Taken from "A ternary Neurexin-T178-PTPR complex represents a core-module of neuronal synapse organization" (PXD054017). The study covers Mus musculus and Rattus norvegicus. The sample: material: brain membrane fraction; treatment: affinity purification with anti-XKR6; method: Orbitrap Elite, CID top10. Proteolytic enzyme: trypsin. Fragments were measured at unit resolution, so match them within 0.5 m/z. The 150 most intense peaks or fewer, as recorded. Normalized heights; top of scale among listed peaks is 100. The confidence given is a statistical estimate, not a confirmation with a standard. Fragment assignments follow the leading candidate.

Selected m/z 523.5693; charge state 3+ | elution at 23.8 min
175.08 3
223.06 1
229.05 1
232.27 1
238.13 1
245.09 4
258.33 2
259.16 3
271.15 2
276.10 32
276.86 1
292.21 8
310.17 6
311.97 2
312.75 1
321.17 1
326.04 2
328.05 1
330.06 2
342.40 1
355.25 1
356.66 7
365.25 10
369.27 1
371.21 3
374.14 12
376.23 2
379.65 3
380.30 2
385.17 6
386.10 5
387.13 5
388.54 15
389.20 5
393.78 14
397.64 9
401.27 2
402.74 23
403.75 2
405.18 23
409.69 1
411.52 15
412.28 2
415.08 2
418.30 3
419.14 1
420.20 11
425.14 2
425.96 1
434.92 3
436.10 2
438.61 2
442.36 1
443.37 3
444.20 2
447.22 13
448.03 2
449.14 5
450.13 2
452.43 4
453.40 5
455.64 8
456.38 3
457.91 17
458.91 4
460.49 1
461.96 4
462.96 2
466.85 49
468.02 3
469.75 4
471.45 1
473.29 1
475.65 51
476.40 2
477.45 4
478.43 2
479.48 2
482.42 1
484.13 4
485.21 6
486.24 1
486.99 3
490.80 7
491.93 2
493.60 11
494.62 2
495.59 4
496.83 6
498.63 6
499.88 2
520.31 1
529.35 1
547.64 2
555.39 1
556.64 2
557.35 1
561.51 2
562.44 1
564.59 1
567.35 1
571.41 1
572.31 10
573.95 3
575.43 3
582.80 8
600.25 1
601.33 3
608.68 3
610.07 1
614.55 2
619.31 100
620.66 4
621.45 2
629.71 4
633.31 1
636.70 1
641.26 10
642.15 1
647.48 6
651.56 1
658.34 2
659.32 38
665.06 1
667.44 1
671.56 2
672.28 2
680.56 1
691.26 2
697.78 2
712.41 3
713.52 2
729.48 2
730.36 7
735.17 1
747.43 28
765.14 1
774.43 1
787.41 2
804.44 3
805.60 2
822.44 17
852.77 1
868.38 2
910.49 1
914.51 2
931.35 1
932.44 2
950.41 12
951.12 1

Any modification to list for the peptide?
No, none to report.

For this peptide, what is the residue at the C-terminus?
R, arginine.

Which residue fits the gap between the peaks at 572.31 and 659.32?
The spacing comes out at 87.01. That corresponds to serine (S), residue mass 87.03.

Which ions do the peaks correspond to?
175.08 y1 +R
276.10 y2 +T
405.18 y3 +E
619.31 y5 +VD
747.43 y6 +Q
374.14 y6^2
455.64 y7^2 +Y
572.31 b5
659.32 b6 +S
822.44 b7 +Y
411.52 b7^2
950.41 b8 +Q
475.65 b8^2
582.80 b10^2 +VD
697.78 b12^2 +ET
259.16 y2-17
601.33 y5-18
365.25 y6-18^2
402.74 b7-18^2
466.85 b8-18^2

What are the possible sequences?
1. NRDEGSYQVDETR (confidence 99%)